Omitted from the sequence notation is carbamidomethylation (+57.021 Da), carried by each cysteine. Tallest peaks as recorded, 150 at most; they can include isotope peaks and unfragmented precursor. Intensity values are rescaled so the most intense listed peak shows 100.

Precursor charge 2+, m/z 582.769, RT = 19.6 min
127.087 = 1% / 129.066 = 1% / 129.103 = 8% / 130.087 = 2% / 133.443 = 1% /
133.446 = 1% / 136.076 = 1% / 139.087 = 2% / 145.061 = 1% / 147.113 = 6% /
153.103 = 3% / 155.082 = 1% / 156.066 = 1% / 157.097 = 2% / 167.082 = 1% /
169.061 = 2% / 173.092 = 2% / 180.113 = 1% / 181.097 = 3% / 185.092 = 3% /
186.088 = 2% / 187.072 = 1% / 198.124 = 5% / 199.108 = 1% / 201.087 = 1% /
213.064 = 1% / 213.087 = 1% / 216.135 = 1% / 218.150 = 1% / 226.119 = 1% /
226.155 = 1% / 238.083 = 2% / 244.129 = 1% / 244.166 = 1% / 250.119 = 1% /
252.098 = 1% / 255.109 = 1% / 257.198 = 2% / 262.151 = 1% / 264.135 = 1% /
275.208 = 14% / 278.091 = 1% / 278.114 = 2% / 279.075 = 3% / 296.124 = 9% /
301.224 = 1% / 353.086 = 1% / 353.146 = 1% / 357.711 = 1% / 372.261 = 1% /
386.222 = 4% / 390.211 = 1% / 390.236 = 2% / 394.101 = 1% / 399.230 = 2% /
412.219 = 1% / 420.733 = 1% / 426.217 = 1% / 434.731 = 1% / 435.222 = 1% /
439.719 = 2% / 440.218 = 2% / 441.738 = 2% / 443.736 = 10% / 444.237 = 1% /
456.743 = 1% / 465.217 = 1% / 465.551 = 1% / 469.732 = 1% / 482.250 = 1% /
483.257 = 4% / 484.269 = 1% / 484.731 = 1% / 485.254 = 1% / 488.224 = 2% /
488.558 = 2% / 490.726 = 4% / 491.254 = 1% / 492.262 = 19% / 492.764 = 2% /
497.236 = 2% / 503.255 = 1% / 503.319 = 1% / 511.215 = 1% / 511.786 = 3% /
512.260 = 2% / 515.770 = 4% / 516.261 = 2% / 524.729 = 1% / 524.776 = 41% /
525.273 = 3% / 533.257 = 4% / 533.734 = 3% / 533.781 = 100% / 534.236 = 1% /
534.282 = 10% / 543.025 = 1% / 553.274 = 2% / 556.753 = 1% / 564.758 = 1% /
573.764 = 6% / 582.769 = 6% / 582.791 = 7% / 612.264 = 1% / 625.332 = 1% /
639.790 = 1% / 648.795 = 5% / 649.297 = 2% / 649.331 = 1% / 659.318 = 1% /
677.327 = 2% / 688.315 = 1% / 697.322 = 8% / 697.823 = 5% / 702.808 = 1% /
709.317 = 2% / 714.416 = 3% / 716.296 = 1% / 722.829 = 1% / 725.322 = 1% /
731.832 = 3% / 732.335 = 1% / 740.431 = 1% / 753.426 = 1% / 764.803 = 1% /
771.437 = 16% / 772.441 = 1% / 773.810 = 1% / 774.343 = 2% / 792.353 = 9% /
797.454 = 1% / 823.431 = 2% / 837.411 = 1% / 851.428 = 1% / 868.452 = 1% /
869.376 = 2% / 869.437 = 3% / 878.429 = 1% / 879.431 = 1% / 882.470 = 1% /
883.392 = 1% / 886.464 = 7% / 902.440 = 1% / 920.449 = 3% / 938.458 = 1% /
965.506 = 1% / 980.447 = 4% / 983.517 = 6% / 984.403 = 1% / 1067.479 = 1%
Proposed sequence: PSPSNET(ph)PKK (confidence 99%)
Modified residues: phosphorylation on T7; Chemical formula: C46H78N13O20P; Explained intensity: 41%; Cleavages seen: 7 of 9; Source protein: Myristoylated alanine-rich C-kinase substrate (MARCKS, P29966); Protein positions: 144-153; Organism: Homo sapiens; Precursor neutral mass: 1163.523 Da; Cleavage: one end was not made by the enzyme
Peaks accounted for:
y1 147.113
y2 275.208
y3 372.261
y4 553.274
y7 883.392
y8 980.447
y8++ 490.726
y9 1067.479
b2 185.092
b6 612.264
y1-H2O 129.103
y1-NH3 130.087
y2-H2O 257.198
y8-H3PO4 882.470
y8-H3PO4++ 441.738
y9-H3PO4++ 485.254
b2-H2O 167.082
b3-H2O 264.135
b8-H3PO4 792.353
b9-H3PO4 920.449
a2 157.097
precursor-H3PO4++ 533.781
precursor-H2O++ 573.764
precursor++ 582.769
int PK 226.155
int T(ph)P 279.075
precursor-H3PO4++ M+1 534.282

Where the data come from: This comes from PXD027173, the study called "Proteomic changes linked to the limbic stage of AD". The sample is from Homo sapiens. Cryostat sections lysed in SDS/DTT, alkylated, ethanol precipitated; lysines chemically acetylated with NAS-d3 for global/acetylome, or Fe(III)-IMAC phosphopeptide enrichment; tryptic digestion; nanoLC C18 on Q Exactive HF-X, top20 or top15 DDA. Conditions of this sample: material: brain tissue, entorhinal cortex; clinical group: Alzheimer's disease (Braak stage III-IV); extract: Fe(III)-IMAC phosphopeptide enrichment. The proteins had been digested by trypsin. Spectra were acquired by HCD fragmentation.